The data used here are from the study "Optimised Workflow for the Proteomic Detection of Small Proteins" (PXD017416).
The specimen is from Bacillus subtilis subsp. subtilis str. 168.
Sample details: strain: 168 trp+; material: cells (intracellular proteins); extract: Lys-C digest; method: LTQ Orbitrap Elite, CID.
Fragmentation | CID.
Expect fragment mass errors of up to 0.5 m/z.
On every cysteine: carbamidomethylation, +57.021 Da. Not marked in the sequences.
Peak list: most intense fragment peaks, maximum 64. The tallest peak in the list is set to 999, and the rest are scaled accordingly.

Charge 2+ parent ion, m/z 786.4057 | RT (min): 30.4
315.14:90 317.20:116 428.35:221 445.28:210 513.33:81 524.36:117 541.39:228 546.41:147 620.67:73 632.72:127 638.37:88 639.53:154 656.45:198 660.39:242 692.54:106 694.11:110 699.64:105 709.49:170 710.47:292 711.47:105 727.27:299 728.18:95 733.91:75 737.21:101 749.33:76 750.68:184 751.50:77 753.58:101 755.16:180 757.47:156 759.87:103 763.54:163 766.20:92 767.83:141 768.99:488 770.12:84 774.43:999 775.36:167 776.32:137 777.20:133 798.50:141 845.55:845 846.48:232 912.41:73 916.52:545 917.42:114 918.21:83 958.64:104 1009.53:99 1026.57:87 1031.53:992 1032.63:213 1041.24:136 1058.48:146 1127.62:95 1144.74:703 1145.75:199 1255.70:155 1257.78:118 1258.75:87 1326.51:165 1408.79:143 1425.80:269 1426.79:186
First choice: ANEILDAANNTGAAVK
Probability: 0.99
Mods: none | Elemental formula: C65H110N20O25 | Precursor mass error: +1.1 ppm | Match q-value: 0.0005 | From protein: Small ribosomal subunit protein uS7 (rpsG, P21469) | Location: 121-136 | Order not fixed by the main ion series: A1-N2, G12-A13
Fragment assignments:
ion	m/z
y8	774.43
y11	1031.53
y9	845.55
y12	1144.74
y10	916.52
b7	727.27
b7-NH3	710.47
b15	1425.80
y7	660.39
y9 iso1	846.48
b5	541.39
b4 or y5-NH3	428.35
y11 iso1	1032.63
y5	445.28
y12 iso1	1145.75
b6	656.45
b15 iso1	1426.79
b7-H2O	709.49
y8 iso1	775.36
b14	1326.51
y8-NH3	757.47
b13	1255.70
b6-NH3	639.53
y6	546.41
b15-NH3	1408.79
b8	798.50
y13	1257.78
b5-NH3	524.36
y3	317.20
y10 iso1	917.42
y14^2	694.11
b7-NH3 iso1	711.47
b10-NH3	1009.53
b11	1127.62
b7 iso1	728.18
b3	315.14
b6-H2O	638.37
y13 iso1	1258.75
b10	1026.57
a5	513.33
y13-H2O^2	620.67
b9	912.41